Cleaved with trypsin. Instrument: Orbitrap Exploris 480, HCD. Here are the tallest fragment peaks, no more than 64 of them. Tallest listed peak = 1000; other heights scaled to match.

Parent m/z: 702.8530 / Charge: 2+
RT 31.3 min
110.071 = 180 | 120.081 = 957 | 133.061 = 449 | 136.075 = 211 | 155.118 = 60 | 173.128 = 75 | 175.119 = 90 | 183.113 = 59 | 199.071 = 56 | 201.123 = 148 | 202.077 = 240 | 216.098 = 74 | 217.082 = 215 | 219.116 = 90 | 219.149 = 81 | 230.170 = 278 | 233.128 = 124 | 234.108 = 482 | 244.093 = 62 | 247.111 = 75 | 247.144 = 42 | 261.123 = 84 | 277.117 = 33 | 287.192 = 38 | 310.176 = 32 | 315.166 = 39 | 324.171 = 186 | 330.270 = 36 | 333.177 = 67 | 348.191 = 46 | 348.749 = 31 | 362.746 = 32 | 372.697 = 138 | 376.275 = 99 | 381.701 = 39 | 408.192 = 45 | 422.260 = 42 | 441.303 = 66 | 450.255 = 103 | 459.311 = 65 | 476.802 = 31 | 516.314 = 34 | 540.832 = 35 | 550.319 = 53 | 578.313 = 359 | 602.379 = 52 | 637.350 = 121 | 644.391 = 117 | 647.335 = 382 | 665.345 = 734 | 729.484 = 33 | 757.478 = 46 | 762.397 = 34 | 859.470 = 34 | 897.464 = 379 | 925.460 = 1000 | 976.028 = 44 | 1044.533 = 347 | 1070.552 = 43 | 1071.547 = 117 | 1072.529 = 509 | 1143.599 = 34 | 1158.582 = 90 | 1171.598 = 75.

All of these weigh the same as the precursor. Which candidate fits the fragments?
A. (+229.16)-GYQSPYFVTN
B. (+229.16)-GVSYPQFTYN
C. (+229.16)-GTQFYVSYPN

Choice A, (+229.16)-GYQSPYFVTN. Ion types: b and y; matched: 11 for A, 2 for B and 2 for C.

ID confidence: 99%
Explained peaks:
ion	m/z
y1	133.061
y2	234.108
y3	333.177
b1	287.192
b2	450.255
b3	578.313
b4	665.345
b5	762.397
b6	925.460
b7	1072.529
b8	1171.598
y2-H2O	216.098
y2-NH3	217.082
y3-H2O	315.166
b4-H2O	647.335
a2	422.260
a3	550.319
a4	637.350
a6	897.464
a7	1044.533
a8	1143.599
int VT-CO	173.128
int VT-H2O	183.113
int VT	201.123
int FV-CO	219.149
int PY-CO	233.128
int FV	247.144
int PY	261.123
int FVT	348.191
int PYF	408.192
F immonium	120.081
Y immonium	136.075
whole tag	230.170